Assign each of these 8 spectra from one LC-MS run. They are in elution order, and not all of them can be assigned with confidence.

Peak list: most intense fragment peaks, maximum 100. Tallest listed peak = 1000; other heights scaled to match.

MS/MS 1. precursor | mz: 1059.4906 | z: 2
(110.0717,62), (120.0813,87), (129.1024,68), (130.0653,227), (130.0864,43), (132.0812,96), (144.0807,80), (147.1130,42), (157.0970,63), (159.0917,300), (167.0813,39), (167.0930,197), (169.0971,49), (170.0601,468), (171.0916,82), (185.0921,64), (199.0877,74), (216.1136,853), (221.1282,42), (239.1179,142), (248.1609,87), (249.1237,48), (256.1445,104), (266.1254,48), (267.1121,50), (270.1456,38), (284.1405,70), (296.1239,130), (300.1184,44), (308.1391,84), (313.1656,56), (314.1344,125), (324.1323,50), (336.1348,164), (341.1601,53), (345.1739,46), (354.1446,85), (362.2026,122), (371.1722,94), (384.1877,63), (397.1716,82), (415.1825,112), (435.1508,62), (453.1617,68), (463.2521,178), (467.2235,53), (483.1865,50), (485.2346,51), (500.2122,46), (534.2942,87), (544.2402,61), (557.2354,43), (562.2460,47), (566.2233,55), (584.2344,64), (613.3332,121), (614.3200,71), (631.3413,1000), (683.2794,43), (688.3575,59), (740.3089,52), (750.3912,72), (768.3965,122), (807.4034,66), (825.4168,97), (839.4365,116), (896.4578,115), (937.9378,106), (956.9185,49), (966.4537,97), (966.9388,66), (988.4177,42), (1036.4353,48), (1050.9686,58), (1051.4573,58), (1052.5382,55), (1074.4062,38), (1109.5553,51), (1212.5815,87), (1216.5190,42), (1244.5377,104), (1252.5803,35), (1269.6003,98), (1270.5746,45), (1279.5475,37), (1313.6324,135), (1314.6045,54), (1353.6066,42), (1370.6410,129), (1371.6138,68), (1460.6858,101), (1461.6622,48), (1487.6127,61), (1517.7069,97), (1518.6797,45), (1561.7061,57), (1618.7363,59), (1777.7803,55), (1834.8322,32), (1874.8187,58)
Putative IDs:
1. WPSETFTC(cam)NVAH(cam)PATNTK (35%)
Assignments:
imm(H)	110.07
imm(F)	120.08
y1-H2O	129.10
y1-NH3	130.09
y1	147.11
imm(W)	159.09
y2	248.16
a2	256.14
b2-H2O	266.13
int(PAT)	270.15
b2	284.14
int(PSE-H2O)	296.12
int(PSE)	314.13
y3-NH3	345.17
y3	362.20
b3	371.17
int(PATN)	384.19
int(PSET)	415.18
y4	463.25
int(PATNT)	485.23
b4	500.21
y5	534.29
int(PSETF)	562.25
y6-H2O	613.33
y6-NH3	614.32
y6	631.34
y7-H2O	807.40
y7	825.42
y8	896.46
y17(2+)	966.45
p-NH3(2+)	1050.97
y10	1109.56
y11-NH3	1252.58
y11	1269.60
y12-NH3	1353.61
y12	1370.64
b12	1487.61
y13	1517.71
y14	1618.74
y16	1834.83

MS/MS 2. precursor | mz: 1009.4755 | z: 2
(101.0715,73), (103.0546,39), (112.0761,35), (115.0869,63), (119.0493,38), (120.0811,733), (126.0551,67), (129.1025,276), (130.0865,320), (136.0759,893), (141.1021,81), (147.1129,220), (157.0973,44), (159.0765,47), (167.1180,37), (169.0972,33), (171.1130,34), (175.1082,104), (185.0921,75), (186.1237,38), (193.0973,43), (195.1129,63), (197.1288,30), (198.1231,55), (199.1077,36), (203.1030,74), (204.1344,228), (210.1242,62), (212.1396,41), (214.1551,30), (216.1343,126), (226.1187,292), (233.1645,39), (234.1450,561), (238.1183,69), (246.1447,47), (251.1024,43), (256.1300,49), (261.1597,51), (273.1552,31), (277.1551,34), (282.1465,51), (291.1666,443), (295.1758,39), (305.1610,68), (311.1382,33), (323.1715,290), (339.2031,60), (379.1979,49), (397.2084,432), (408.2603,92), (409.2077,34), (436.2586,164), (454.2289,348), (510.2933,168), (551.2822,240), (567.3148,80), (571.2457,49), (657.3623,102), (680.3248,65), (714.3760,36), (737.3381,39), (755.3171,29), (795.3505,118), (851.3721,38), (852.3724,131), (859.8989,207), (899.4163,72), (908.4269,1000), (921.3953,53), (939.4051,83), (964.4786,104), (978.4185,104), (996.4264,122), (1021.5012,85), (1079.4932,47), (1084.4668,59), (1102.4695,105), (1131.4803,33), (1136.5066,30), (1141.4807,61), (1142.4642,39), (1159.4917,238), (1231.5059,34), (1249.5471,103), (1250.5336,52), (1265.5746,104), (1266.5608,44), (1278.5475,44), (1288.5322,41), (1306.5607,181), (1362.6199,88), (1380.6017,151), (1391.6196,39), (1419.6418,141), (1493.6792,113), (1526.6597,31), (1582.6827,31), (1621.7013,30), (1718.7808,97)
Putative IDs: not identified

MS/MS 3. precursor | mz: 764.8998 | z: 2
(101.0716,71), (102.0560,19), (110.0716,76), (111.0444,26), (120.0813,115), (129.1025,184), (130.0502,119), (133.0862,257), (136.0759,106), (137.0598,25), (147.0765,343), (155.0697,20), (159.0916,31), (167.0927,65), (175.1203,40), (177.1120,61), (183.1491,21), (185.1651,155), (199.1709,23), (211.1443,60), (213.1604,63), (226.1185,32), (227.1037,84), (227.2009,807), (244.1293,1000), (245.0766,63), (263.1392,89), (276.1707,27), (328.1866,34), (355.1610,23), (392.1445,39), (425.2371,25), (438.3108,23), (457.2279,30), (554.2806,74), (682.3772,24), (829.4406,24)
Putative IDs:
1. VLDEFKPLVDEPQ (99%)
Modifications: none
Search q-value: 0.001
Assignments:
imm(Q)	101.07
imm(E)	102.06
imm(F)	120.08
y1-NH3	130.05
y1	147.08
int(PL-CO)	183.15
a2	185.17
int(PL)	211.14
b2	213.16
y2-H2O	226.12
y2-NH3	227.10
y2	244.13
int(DE)	245.08
int(FK)	276.17
b3	328.19
y3-H2O	355.16
int(DEF)	392.14
int(PLVD)	425.24
int(KPLV)	438.31
b4	457.23
int(PLVDE)	554.28
b7	829.44

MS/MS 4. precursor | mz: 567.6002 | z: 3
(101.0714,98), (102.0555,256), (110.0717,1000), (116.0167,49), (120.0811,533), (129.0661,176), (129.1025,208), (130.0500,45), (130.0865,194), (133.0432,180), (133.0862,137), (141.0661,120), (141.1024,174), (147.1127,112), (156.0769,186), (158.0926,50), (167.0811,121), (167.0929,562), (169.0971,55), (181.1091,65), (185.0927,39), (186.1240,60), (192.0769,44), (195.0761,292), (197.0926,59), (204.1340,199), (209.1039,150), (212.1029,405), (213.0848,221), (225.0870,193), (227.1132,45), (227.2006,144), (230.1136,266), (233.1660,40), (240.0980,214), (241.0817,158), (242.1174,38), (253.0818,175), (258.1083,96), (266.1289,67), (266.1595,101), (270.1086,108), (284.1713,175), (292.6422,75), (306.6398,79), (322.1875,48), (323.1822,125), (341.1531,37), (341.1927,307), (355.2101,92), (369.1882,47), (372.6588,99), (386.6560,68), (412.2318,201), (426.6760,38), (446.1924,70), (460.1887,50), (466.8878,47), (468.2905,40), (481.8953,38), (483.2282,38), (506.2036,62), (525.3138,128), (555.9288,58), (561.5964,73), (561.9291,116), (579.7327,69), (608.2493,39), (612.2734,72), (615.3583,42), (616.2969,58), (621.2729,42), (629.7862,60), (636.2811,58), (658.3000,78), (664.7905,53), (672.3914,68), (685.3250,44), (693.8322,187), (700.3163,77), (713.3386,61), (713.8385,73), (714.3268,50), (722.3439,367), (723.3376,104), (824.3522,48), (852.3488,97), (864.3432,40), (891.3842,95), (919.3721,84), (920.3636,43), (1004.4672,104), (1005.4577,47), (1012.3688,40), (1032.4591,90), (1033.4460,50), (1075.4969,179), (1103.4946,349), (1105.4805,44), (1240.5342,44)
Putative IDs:
1. QEPDRNEC(cam)FLAH(cam)K (75%)
Assignments:
a1	101.07
imm(E)	102.06
imm(H)	110.07
imm(F)	120.08
y1-H2O	129.10
y1-NH3	130.09
imm(C(cam))	133.04
y1	147.11
a2	230.11
b2-H2O	240.10
b2-NH3	241.08
b2	258.11
y2-H2O	323.18
y2	341.19
int(PDR)	369.19
y3	412.23
b7-NH3(2+)	426.68
y11(3+)	481.90
int(PDRN)	483.23
b8-H2O(2+)	506.20
y4	525.31
p-H2O(3+)	561.60
p-H2O(3+)+i	561.93
b9-H2O(2+)	579.73
int(PDRNE)	612.27
y9(2+)	616.30
b10-H2O(2+)	636.28
y11-H2O(2+)	713.34
y11-H2O(2+)+i	713.84
y11(2+)	722.34
b7-NH3	852.35
b8-NH3	1012.37
y8	1075.50

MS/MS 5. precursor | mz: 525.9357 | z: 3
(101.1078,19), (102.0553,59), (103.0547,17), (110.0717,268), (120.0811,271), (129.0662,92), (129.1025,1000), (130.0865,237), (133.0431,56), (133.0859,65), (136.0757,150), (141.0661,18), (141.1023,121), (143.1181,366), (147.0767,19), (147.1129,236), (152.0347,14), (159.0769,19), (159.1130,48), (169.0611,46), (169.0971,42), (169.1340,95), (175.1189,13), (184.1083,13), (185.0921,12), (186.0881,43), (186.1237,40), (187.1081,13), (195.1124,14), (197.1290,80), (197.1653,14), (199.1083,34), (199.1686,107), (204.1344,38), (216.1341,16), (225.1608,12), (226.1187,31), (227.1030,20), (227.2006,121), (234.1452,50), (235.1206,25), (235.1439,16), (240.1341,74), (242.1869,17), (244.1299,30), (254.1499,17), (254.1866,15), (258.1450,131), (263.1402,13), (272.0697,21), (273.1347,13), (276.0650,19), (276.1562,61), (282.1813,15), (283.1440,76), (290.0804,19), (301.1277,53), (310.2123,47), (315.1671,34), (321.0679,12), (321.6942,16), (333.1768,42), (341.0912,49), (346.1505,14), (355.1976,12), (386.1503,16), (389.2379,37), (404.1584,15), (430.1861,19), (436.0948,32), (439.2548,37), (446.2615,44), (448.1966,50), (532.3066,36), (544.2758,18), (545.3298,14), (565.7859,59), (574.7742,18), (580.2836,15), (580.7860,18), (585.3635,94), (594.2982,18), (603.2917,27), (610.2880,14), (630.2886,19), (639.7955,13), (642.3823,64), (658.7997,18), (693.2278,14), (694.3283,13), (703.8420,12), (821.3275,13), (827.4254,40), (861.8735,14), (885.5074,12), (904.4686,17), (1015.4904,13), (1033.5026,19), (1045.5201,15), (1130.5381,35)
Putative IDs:
1. LKEC(cam)C(cam)DKPVLE(cam)K (40%)
Assignments:
imm(K)	101.11
imm(E)	102.06
y1-H2O	129.10
y1-NH3	130.09
imm(C(cam))	133.04
y1	147.11
b2-NH3	225.16
b2	242.19
y2-H2O	315.17
y5(2+)	321.69
y2	333.18
b5(2+)	346.15
y3	446.26
y4	545.33
y9(2+)	603.29
y5	642.38
y10-H2O(2+)	658.80
y7	885.51
b9	1130.54

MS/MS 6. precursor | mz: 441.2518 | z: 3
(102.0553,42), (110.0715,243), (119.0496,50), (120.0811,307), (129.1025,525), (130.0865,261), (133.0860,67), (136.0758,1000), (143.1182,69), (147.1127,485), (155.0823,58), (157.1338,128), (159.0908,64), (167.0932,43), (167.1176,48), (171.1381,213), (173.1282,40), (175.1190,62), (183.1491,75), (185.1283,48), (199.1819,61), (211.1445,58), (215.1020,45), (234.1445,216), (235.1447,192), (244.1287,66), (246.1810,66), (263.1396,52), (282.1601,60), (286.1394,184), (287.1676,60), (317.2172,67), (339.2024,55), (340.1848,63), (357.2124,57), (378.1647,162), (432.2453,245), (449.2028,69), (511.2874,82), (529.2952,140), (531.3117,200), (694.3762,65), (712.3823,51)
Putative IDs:
1. KDLATVYVDAVK (99%)
Modifications: none
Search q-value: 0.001
Taxon: Canis lupus
Assignments:
y1-H2O	129.10
y1-NH3	130.09
imm(Y)	136.08
y1	147.11
int(LA-CO)	157.13
int(LA)	185.13
int(VD)	215.10
int(VY-CO)	235.14
b2	244.13
y2	246.18
int(VY)	263.14
int(VDA)	286.14
y3	317.22
b3-H2O	339.20
b3-NH3	340.18
b3	357.21
int(YVD)	378.16
y4	432.25
int(YVDA)	449.20
b5-H2O	511.29
b5	529.30
y5	531.31
y6	694.38

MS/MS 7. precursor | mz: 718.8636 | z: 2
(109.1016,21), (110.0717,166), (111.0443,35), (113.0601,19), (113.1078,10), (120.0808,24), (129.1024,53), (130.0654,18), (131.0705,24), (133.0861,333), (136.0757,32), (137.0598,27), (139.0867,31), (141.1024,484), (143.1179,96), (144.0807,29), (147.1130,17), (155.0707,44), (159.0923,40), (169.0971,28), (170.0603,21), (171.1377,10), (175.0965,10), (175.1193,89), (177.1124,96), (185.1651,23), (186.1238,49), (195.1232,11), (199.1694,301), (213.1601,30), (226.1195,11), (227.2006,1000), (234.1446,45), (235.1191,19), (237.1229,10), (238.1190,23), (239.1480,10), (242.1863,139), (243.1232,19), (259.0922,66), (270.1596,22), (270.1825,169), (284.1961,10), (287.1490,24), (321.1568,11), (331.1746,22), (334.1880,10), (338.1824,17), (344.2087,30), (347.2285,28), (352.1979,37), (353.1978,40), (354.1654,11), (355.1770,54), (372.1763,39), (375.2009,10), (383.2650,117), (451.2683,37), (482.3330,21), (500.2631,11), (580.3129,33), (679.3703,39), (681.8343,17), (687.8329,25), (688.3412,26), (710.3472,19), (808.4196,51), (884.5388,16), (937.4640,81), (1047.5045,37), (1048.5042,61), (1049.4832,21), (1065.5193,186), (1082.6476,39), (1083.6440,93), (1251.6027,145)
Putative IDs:
1. (cam)-KWQEEVELYR (65%)
2. K(cam)WQEEVELYR (25%)
Taxon: Canis lupus
Assignments under the best match:
imm(Y)	136.08
imm(W)	159.09
y1	175.12
b1	186.12
y2-NH3	321.16
y2	338.18
a2	344.21
b2-NH3	355.18
y3	451.27
b3	500.26
y4	580.31
p-NH3(2+)	710.35
y6	808.42
y7	937.46
y8-H2O	1047.50
y8-NH3	1048.50
y8	1065.52
y9	1251.60

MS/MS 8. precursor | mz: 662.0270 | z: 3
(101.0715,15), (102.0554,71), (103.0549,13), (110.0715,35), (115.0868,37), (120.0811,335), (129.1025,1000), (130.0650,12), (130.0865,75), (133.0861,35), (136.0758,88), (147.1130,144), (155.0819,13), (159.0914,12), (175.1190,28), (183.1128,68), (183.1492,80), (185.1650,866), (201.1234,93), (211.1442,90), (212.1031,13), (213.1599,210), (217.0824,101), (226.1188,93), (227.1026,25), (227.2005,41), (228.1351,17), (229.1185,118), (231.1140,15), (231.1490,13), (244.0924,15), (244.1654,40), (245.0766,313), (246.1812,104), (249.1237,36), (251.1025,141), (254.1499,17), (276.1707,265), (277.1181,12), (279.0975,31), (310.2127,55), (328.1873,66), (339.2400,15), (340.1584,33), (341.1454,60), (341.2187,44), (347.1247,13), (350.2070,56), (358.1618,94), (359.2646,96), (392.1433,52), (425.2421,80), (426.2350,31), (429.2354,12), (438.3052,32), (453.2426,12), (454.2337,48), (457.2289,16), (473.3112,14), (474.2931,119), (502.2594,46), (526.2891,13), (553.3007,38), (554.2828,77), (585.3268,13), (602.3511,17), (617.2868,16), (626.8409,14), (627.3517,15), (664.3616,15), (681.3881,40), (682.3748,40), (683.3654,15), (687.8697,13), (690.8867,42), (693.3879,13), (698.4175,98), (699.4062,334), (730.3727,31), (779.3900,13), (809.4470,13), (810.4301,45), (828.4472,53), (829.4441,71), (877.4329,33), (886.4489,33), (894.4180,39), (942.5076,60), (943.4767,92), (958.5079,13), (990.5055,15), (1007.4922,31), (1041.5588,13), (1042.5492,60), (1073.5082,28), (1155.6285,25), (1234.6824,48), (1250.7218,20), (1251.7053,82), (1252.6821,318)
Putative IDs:
1. VLDEFKPLVDEPQN(deam)LVK (98%)
Modifications: deamidation on N14
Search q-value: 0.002
Assignments:
imm(Q)	101.07
imm(E)	102.06
imm(F)	120.08
y1-H2O	129.10
y1-NH3	130.09
y1	147.11
int(PL-CO)	183.15
a2	185.17
int(LD-CO)	201.12
int(PL)	211.14
b2	213.16
int(DE-CO)	217.08
int(PQ)	226.12
int(EP)	227.10
int(LD)	229.12
int(QN(deam))	244.09
int(DE)	245.08
y2	246.18
int(EF-CO)	249.12
int(FK)	276.17
int(EF)	277.12
int(PLV)	310.21
b3	328.19
int(KPL)	339.24
int(PQN(deam))	341.15
y6(2+)	350.21
int(LDE)	358.16
y3	359.26
int(DEF)	392.14
int(PLVD)	425.24
a4	429.24
int(KPLV)	438.31
int(PQN(deam)L)	454.23
b4	457.23
y4	474.29
int(PQN(deam)LV)	553.30
int(PLVDE)	554.28
y5-NH3	585.33
y5	602.35
y11(2+)	626.84
y6-NH3	682.37
y12(2+)	690.89
y6	699.41
y7-H2O	810.43
y7	828.45
b7	829.44
y15(2+)	886.45
y8	943.48
y9	1042.55
y10	1155.63
y11-H2O	1234.68
y11	1252.68

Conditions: The sample was taken from Canis lupus familiaris. Sample details: material: serum; extract: SCX elution 100 mM NH4HCO3. Enzymatic digestion was performed using trypsin. MS/MS acquired on Q Exactive.